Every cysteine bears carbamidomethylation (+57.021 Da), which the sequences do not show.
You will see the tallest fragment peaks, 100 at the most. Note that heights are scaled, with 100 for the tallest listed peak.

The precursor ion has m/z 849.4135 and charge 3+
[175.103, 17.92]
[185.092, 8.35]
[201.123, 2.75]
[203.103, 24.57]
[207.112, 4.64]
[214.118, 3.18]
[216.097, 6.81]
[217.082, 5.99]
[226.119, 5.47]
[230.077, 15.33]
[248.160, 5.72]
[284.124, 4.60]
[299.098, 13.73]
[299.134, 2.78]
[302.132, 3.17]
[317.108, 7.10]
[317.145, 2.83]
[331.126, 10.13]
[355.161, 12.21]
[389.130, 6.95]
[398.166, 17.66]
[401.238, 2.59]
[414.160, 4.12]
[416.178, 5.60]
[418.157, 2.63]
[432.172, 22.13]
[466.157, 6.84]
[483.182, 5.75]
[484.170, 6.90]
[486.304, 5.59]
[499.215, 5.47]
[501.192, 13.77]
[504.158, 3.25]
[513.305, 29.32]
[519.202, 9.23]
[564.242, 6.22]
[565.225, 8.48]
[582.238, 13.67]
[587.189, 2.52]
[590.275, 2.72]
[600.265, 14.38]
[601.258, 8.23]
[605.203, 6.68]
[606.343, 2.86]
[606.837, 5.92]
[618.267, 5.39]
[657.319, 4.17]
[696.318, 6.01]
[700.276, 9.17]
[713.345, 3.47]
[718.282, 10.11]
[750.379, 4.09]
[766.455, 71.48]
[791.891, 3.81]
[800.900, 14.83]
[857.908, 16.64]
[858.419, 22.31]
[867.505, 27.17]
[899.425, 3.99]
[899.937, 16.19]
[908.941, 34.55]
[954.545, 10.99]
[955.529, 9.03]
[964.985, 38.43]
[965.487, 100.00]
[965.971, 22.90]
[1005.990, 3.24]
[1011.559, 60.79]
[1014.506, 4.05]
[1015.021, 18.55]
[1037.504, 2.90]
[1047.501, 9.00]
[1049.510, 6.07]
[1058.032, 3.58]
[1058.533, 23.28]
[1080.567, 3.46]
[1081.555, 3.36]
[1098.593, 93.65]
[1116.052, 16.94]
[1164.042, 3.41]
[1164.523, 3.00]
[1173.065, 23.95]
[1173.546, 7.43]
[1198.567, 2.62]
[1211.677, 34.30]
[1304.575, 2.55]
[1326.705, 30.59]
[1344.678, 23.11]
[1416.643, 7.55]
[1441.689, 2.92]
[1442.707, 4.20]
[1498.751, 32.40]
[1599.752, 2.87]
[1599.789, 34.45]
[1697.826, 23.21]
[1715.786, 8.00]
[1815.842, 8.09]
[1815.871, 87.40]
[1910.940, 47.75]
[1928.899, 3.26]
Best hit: TTNDSVLTDTGDDLSGSTPRPPATK, high
Modifications: none
Formula: C104H172N30O44
Calculated monoisotopic mass: 2545.2144 Da
Intensity explained: 62%
Cleavages seen: 18 of 24
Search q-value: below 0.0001
Organism: Sordaria macrospora
Neutral mass: 2545.219 Da
Order taken from the database: G11-D12, P19-R20, P21-A23, T24-K25
Matched peaks:
  1098.593 y11
  1815.871 y18
  766.455 y7
  1011.559 y10
  1910.940 y19-H2O
  964.985 y19^2+
  1599.789 y16
  1211.677 y12
  1498.751 y15
  1326.705 y13
  513.305 y5
  867.505 y8
  203.103 b2
  1697.826 y17-NH3
  432.172 b4
  857.908 y17^2+
  899.937 y18-NH3^2+
  230.077 internal ND
  600.265 b6-H2O
  501.192 b5-H2O
  299.098 internal NDS-H2O
  954.545 y9
  331.126 internal TND
  519.202 b5
  185.092 b2-H2O
  317.108 internal NDS
  389.130 internal DTGD
  216.097 internal TN
  1049.510 y21-NH3^2+
  217.082 internal TD
  248.160 y2
  416.178 internal NDSV
  618.267 b6
  284.124 internal DSV-H2O
  414.160 b4-H2O
  1014.506 y20^2+
  899.425 y18-H2O^2+
  791.891 y16-NH3^2+
  1058.032 y21^2+
  713.345 b7-H2O
  1080.567 y11-H2O
  1164.042 y23-NH3^2+
  1081.555 y11-NH3
  1005.990 y20-NH3^2+
  302.132 internal DSV
  606.343 y12^2+
  317.145 b3
  299.134 b3-H2O
  201.123 internal LS
  590.275 a6
  418.157 internal TNDS
  401.238 internal SVLT

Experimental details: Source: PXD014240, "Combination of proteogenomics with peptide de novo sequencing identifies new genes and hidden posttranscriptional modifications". Taxon: Sordaria macrospora. Sample conditions: strain: R19027 (wild type); genotype: wild type; genome: PRJNA391581; material: mycelium; time: 7 days; medium: BMM liquid medium; method: trypsin digestion, pH 8. The proteins were cleaved with trypsin.